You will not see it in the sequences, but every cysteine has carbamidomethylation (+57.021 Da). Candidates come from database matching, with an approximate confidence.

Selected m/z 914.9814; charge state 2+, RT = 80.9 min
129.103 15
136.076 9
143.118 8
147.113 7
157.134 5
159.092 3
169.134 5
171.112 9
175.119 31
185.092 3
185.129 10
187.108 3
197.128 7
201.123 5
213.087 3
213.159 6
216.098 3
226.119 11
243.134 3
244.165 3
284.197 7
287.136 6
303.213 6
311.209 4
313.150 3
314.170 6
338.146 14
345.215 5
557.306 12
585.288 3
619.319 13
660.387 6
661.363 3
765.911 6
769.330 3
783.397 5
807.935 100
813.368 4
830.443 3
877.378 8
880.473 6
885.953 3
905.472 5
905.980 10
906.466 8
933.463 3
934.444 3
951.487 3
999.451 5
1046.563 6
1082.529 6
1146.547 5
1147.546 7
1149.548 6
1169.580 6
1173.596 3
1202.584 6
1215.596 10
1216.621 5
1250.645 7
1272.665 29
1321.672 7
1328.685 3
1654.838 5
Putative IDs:
* VDVSRPESVAEMLAAVR [probable, 90%]
Explained intensity: 51%
Bond coverage: 6 of 16
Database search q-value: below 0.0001
Peak annotations: 143.118 -> internal VA-CO, 157.134 -> internal LA-CO, 171.112 -> internal VA, 175.119 -> y1, 185.129 -> internal LA, 187.108 -> a2, 314.170 -> b3, 557.306 -> b5, 585.288 -> b11²⁺, 660.387 -> y6, 783.397 -> b7, 807.935 -> y15²⁺, 905.980 -> precursor-H2O²⁺, 906.466 -> precursor-NH3²⁺, 951.487 -> b9-H2O, 1046.563 -> y10, 1169.580 -> b11, 1272.665 -> y12, 1654.838 -> b16

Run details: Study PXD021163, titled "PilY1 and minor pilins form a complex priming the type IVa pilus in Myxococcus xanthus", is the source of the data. The material is from Myxococcus xanthus DK 1622. Recorded for this sample: strain: DK1622 derivative. Enzyme: trypsin. Note that the instrument was Q Exactive.